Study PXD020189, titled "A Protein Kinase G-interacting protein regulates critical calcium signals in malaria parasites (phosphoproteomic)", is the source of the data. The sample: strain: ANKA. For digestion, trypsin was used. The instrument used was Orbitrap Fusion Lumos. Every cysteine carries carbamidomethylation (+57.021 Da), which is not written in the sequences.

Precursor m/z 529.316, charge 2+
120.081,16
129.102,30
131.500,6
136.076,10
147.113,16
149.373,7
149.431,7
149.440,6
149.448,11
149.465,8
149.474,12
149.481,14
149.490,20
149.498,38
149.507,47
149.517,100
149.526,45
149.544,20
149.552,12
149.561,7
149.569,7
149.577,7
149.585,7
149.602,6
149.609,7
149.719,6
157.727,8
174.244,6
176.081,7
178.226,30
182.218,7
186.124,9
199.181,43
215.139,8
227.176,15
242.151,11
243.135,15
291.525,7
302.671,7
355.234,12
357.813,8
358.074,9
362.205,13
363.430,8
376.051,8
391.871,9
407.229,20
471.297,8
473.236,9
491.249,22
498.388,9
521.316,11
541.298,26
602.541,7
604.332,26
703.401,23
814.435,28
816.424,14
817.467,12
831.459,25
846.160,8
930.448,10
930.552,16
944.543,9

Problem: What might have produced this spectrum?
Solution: ILQVIENTK [99%]

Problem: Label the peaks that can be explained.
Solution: 129.102 -> y1-H2O | 147.113 -> y1 | 199.181 -> a2 | 227.176 -> b2 | 302.671 -> y5 2+ | 355.234 -> b3 | 362.205 -> y3 | 407.229 -> y7-H2O 2+ | 473.236 -> y4-H2O | 491.249 -> y4 | 604.332 -> y5 | 703.401 -> y6 | 814.435 -> y7-NH3 | 831.459 -> y7 | 944.543 -> y8

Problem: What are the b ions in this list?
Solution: b2 and b3.

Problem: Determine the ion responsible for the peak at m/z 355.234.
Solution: m/z: 355.234 | Ion: b3 | Description: the first 3 residues (ILQ), charge 1+

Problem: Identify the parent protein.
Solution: DNA-directed RNA polymerase subunit (PBANKA_1109000, A0A509ALV5), residues 1954 to 1962.